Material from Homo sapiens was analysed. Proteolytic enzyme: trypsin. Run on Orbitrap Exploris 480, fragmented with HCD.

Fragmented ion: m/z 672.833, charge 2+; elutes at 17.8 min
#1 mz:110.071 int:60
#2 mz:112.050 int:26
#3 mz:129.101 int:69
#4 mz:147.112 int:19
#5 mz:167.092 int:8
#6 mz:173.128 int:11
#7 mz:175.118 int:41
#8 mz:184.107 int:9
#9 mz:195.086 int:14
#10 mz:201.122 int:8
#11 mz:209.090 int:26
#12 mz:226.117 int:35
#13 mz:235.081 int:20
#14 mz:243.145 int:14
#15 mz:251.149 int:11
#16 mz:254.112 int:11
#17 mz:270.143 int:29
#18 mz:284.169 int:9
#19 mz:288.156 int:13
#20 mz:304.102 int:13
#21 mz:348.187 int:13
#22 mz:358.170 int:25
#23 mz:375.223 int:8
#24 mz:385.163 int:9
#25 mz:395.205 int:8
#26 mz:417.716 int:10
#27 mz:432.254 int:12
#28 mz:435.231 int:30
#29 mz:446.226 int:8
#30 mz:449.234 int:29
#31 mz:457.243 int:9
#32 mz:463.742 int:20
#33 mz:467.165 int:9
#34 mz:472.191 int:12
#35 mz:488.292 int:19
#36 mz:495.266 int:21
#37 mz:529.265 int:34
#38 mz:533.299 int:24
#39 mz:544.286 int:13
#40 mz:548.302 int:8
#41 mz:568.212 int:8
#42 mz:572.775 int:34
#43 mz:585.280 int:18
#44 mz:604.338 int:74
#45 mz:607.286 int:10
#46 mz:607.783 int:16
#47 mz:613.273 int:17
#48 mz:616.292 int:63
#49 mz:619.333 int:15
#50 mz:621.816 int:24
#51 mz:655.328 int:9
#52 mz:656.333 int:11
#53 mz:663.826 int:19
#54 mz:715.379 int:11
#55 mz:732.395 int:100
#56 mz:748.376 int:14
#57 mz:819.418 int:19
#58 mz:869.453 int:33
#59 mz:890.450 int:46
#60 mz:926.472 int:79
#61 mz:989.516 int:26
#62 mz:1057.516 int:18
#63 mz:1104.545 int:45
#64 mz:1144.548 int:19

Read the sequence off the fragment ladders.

The neutral mass calculated from the precursor m/z 672.833 and charge 2+ is 1343.651 Da.

The y series goes from the C-terminus, and its starting value is water plus a proton (19.018):
y1 175.118: +156.100 = R
y? 432.254: +257.136 = a gap that could be A + W, or E + K, or R + T
y? 533.299: +101.045 = T
y? 604.338: +71.039 = A
y? 732.395: +128.057 = Q
y? 869.453: +137.058 = H
y? 926.472: +57.019 = G
y? 1057.516: +131.044 = M
y? 1144.548: +87.032 = S
Going from the last y ion to the whole peptide (MH+): 200.11 = a gap that could be L/I + S, or T + V

Here is the b series, read from the N-terminus and starting from a proton (1.007):
b2 201.122: +200.115 = a gap that could be L/I + S, or T + V
b3 288.156: +87.034 = S
b? 613.273: +325.117 = unidentified residues

Sequence with mass gaps: [gap 200.115]SMGHQAT[gap 257.136]R.

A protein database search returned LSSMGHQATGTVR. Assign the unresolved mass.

LS accounts for the 200.115 gap (calc. 200.116).
GTV accounts for the 257.136 gap (calc. 257.138).
The peptide's calculated mass is 1343.662 Da.

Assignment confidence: 0.99
Ions assigned:
| m/z | ion |
|---|---|
| 175.118 | y1 |
| 432.254 | y4 |
| 533.299 | y5 |
| 604.338 | y6 |
| 732.395 | y7 |
| 869.453 | y8 |
| 435.231 | y8²⁺ |
| 926.472 | y9 |
| 463.742 | y9²⁺ |
| 1057.516 | y10 |
| 529.265 | y10²⁺ |
| 1144.548 | y11 |
| 572.775 | y11²⁺ |
| 616.292 | y12²⁺ |
| 201.122 | b2 |
| 288.156 | b3 |
| 613.273 | b6 |
| 607.286 | y12-H2O²⁺ |
| 607.783 | y12-NH3²⁺ |
| 270.143 | b3-H2O |
| 173.128 | a2 |
| 585.280 | a6 |
| 663.826 | precursor-H2O²⁺ |
| 167.092 | int GH-CO |
| 195.086 | int GH |
| 358.170 | int QATG |
| 110.071 | H immonium |